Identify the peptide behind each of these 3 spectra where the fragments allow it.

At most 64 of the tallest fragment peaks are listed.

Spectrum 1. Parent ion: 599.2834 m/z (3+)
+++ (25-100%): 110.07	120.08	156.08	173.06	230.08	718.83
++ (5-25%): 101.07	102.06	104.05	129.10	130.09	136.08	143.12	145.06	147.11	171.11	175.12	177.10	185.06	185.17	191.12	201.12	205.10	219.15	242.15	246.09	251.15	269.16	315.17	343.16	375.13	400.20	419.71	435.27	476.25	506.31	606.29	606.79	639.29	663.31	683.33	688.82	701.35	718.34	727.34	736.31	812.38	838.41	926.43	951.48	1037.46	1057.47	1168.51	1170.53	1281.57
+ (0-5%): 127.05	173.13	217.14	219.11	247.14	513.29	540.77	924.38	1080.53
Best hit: DGGLQNMELHGMIMLH (secure, 99%)
Calculated mass: 1794.8215 Da | Share of listed intensity explained: 63% | Precursor neutral mass: 1794.828 Da
Peak identities: imm Q = 101.07, imm E = 102.06, imm M = 104.05, imm H = 110.07, internal-GL-CO = 143.12, a2 = 145.06, y1 = 156.08, internal-GL = 171.11, b2 = 173.06, b3 = 230.08, internal-LQ = 242.15, internal-NM = 246.09, y2-H2O = 251.15, y2 = 269.16, a4 = 315.17, b4 = 343.16, internal-NME = 375.13, y3 = 400.20, y7(2+) = 419.71, y8(2+) = 476.25, y4 = 513.29, y9(2+) = 540.77, y10(2+) = 606.29, y10(2+) isotope = 606.79, y11(2+) = 663.31, y6 = 701.35, y12-H2O(2+) = 718.34, y12-NH3(2+) = 718.83, y12(2+) = 727.34, y7 = 838.41, y8 = 951.48, y9 = 1080.53

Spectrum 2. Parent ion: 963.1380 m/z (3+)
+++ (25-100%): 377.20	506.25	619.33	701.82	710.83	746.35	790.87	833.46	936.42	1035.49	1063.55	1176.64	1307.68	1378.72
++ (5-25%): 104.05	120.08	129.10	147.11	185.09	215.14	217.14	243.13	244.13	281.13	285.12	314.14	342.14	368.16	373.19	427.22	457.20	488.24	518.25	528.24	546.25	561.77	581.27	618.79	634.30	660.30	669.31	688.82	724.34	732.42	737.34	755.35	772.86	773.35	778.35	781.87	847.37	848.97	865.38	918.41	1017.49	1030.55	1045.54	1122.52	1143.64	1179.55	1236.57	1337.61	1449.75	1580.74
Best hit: APGFGGFGSSAVSGGTTAAMITETIIETEK (favoured, 80%); else PAGFGGFGSSAVSGGTTAAMITETIIETEK (outside chance, 20%)
Two adjacent residues could be the other way round.
Precursor neutral mass: 2886.392 Da
Peak identities (top candidate): imm M = 104.05, imm F = 120.08, y1-H2O = 129.10, y1 = 147.11, internal-IT = 215.14, internal-IE = 243.13, internal-VSG = 244.13, b4 = 373.19, y3 = 377.20, y4-H2O = 488.24, y4 = 506.25, y5 = 619.33, b7 = 634.30, y6 = 732.42, b9 = 778.35, y7 = 833.46, b10-H2O = 847.37, b10 = 865.38, b11-H2O = 918.41, b11 = 936.42, b12-H2O = 1017.49, b12 = 1035.49, y9-H2O = 1045.54, y9 = 1063.55, b13 = 1122.52, y10 = 1176.64, b14 = 1179.55, b15 = 1236.57, y11 = 1307.68, b16 = 1337.61, y12 = 1378.72, y13 = 1449.75, b19 = 1580.74

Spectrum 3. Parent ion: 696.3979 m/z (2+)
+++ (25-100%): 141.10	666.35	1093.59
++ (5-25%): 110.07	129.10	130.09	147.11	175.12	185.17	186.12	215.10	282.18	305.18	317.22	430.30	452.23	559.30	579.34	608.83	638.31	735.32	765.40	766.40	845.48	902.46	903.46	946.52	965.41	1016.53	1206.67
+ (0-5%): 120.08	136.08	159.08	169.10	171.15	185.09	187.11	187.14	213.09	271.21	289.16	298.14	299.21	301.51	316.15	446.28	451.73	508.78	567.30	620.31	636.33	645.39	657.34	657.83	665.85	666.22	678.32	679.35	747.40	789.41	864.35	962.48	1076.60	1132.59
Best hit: K[Carbamidomethyl]LFTAESQIGLK (favoured, 80%); else [Carbamidomethyl]-KLFTAESQIGLK (outside chance, 10%)
The site of the modification is ambiguous.
Precursor neutral mass: 1390.781 Da
Peak identities (top candidate): imm F = 120.08, y1-H2O = 129.10, y1-NH3 = 130.09, y1 = 147.11, a2 = 271.21, b2-NH3 = 282.18, b2 = 299.21, y3 = 317.22, y4 = 430.30, b3 = 446.28, y6 = 645.39, b6 = 747.40, y8 = 845.48, y9 = 946.52, b8 = 962.48, y10 = 1093.59, b10 = 1132.59, y11 = 1206.67

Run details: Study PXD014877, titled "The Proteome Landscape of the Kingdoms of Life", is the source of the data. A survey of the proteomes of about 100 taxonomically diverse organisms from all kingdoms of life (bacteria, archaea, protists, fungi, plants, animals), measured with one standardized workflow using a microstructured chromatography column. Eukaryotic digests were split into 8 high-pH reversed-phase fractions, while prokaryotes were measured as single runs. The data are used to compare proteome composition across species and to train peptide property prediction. Sample conditions: organism: Gallus gallus; fraction: high-pH fraction 7. The enzyme used for digestion was trypsin. Instrument and fragmentation method: Q Exactive, HCD.